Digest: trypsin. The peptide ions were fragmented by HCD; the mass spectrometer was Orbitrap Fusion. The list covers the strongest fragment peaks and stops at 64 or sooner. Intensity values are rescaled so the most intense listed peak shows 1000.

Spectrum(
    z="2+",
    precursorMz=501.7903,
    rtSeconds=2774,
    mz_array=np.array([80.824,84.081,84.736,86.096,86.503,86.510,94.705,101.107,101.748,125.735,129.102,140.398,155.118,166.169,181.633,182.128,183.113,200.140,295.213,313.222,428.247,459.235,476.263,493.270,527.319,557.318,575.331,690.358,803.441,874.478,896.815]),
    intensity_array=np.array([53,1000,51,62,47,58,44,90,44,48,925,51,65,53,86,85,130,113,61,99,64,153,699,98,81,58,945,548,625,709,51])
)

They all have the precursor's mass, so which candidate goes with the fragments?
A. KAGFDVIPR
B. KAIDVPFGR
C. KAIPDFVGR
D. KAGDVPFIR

Best fit: B
Matched b and y ions per candidate: 3 for A, 9 for B, 5 for C and 3 for D.

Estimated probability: 0.99
Labelled peaks: 84.081 -> imm K-NH3, 86.096 -> imm L/I, 101.107 -> a1, 182.128 -> b2-H2O, 183.113 -> b2-NH3, 200.140 -> b2, 295.213 -> b3-H2O, 313.222 -> b3, 428.247 -> b4, 459.235 -> y4-NH3, 476.263 -> y4, 527.319 -> b5, 575.331 -> y5, 690.358 -> y6, 803.441 -> y7, 874.478 -> y8